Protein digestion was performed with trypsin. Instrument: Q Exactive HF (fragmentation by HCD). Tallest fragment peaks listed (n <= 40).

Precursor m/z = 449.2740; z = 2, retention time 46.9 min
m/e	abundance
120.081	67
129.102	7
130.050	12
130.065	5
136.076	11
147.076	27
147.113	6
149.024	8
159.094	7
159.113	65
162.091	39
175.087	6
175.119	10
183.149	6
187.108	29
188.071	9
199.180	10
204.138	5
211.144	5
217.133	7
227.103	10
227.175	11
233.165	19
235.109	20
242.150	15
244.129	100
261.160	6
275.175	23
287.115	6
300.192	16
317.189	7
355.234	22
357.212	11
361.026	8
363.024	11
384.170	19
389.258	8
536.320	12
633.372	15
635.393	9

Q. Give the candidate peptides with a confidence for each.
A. SVLLQLPQ, good

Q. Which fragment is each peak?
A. 130.05 [y1-NH3], 147.08 [y1], 159.11 [a2], 187.11 [b2], 227.10 [y2-NH3], 244.13 [y2], 300.19 [b3], 355.23 [internal LLQ], 357.21 [y3]